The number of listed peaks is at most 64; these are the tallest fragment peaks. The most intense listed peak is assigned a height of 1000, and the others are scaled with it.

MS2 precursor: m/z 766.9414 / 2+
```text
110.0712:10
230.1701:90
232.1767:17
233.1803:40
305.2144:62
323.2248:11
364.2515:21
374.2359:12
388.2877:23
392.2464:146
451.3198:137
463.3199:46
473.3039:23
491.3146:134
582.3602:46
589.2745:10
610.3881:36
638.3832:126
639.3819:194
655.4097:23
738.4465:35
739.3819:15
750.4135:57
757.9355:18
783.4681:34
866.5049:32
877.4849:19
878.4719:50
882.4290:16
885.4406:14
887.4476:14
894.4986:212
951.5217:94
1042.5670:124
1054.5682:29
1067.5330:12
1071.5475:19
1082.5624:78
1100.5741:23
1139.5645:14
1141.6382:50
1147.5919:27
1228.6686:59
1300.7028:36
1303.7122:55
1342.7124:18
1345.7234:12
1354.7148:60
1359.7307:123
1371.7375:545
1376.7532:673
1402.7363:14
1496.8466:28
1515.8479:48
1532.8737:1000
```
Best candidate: [TMTpro]-SVFQQGMK[TMTpro] (prob. 99%)
Modifications: a TMTpro tag on the N-terminus and a TMTpro tag on K8
Elemental formula: C56[13C]14H115N13[15N]4O18S
Calculated monoisotopic mass: 1531.8678 Da
Error: +0.3 ppm
Explained intensity: 56%
Bonds covered: 6 of 7
Measured neutral mass: 1531.868 Da
Cleavage: one end was not made by the enzyme
Order not fixed by the main ion series: none
Marked peaks:
1532.8737,parent
894.4986,b5
639.3819,y3
392.2464,b1
451.3198,y1
491.3146,b2
638.3832,b3
1042.5670,y6
951.5217,b6
1082.5624,b7
305.2144,cleaved tag
750.4135,y4-NH3
878.4719,y5-NH3
1141.6382,y7
582.3602,y2
463.3199,a2
610.3881,a3
866.5049,a5
1054.5682,a7
473.3039,b2-H2O
364.2515,a1
757.9355,parent-H2O++

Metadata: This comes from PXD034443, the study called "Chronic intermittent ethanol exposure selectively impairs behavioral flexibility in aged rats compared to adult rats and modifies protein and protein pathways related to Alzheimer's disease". Derived from Rattus norvegicus. Conditions of this sample: material: hippocampus; time: young adult (8 weeks old at start); tmt mix: ethanol gavage and water gavage rats; fraction: 15. The proteins underwent trypsin digestion. Instrument | Q Exactive HF.